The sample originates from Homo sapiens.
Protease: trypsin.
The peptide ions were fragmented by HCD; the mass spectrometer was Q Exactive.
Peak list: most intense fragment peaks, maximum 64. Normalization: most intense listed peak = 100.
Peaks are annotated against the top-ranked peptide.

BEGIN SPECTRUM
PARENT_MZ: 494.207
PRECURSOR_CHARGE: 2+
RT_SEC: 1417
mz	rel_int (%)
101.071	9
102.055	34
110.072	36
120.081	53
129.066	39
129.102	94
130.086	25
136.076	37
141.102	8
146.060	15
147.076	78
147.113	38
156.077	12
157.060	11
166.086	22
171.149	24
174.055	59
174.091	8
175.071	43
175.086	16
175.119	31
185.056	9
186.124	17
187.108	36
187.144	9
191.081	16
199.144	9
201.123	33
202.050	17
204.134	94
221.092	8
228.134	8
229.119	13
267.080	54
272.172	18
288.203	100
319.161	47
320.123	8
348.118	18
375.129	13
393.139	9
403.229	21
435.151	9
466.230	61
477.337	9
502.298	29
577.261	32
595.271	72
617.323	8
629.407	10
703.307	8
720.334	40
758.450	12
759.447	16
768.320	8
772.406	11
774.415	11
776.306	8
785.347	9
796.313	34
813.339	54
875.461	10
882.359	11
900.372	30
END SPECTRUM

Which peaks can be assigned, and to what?
y1 (147.113); y2 (204.134); y3 (319.161); y4 (466.230); y5 (595.271); y6 (813.339); y7 (900.372); b2 (175.071); b3 (393.139); y1-H2O (129.102); y1-NH3 (130.086); y2-H2O (186.124); y2-NH3 (187.108); y5-H2O (577.261); y6-NH3 (796.313); y7-H2O (882.359); b2-H2O (157.060); b3-H2O (375.129); a2 (147.076); FDG internal (320.123); W[Dioxidation]E internal (348.118); SW[Dioxidation]E internal (435.151); E immonium (102.055); F immonium (120.081)

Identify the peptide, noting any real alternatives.
1. SSW[Dioxidation]EFDGK 90%

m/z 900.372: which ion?
Identity of m/z 900.372: y7 - the last 7 residues (SWEFDGK), charge 1+.